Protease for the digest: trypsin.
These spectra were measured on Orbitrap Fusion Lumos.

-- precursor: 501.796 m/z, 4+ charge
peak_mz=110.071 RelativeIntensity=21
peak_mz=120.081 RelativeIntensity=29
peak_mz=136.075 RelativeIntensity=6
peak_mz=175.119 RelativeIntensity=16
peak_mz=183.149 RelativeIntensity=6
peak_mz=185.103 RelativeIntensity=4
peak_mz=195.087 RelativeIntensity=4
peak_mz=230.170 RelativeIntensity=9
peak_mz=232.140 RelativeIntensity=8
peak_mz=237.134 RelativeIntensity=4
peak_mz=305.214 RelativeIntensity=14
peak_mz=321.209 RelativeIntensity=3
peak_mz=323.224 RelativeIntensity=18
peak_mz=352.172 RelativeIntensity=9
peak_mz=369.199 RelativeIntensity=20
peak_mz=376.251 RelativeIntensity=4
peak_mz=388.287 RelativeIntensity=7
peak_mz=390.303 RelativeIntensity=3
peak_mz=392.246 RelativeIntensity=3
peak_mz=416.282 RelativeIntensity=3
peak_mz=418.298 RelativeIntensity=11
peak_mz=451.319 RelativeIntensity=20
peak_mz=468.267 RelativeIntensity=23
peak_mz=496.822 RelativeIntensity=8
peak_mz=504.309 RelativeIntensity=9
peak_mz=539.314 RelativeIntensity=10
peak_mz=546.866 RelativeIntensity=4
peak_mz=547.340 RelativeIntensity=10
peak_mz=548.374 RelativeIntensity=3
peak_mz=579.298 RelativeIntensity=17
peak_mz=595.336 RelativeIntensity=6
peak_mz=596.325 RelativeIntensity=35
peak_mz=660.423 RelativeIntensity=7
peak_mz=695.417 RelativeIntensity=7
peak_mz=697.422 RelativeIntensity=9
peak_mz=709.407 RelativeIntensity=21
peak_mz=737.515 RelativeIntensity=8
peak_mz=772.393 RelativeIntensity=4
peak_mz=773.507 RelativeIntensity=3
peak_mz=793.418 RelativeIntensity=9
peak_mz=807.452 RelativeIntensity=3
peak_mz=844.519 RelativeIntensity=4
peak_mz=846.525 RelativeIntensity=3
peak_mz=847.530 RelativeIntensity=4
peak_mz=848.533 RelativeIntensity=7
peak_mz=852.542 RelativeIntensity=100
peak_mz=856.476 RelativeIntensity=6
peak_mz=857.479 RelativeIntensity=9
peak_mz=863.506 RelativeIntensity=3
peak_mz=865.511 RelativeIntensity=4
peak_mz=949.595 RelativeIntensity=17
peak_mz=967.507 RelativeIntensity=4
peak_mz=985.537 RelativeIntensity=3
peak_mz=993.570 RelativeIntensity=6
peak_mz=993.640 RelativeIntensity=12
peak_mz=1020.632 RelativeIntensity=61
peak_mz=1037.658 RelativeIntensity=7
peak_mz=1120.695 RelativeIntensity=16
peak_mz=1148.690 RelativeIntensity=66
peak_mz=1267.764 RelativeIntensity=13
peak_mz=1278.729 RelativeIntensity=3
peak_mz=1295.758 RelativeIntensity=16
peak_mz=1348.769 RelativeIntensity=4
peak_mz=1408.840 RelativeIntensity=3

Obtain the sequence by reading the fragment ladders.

With m/z 501.796 and charge 4+, the precursor has a neutral mass of 2003.155 Da.

y series from the C-terminal end, starting value H2O + H+ (19.018):
y1 175.119: +156.101 = R
y2 232.140: +57.021 = G
y3 369.199: +137.059 = H
y4 468.267: +99.068 = V
y5 596.325: +128.058 = Q
y6 709.407: +113.082 = L/I
y7 856.476: +147.069 = F
The whole peptide (MH+) lies 1147.69 above the last y ion, matching an unresolved gap

Reading the b ions from the N-terminus, with a proton (1.007) as the start:
b1 737.515: +736.508 = K(+304.21) with the terminal +304.21
b2 852.542: +115.027 = D
b3 949.595: +97.053 = P
b4 1020.632: +71.037 = A
b5 1148.690: +128.058 = Q
b6 1295.758: +147.068 = F
b7 1408.840: +113.082 = L/I

The match is [TMTpro]-K[TMTpro]DPAQFLQVHGR (calculated mass 2003.156 Da). These steps cannot tell L from I.

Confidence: 0.99
Peak assignments:
mz,ion
175.119,y1 +R
232.140,y2 +G
369.199,y3 +H
185.103,y3^2
468.267,y4 +V
596.325,y5 +Q
709.407,y6 +L
856.476,y7 +F
737.515,b1 +[TMTpro]-K[TMTpro]
852.542,b2 +D
949.595,b3 +P
1020.632,b4 +A
1148.690,b5 +Q
1295.758,b6 +F
1408.840,b7 +L
352.172,y3-NH3
579.298,y5-NH3
967.507,y8-NH3
1278.729,b6-NH3
1120.695,a5
1267.764,a6
195.087,internal HG
237.134,internal VH
110.071,imm. H
120.081,imm. F
305.214,whole tag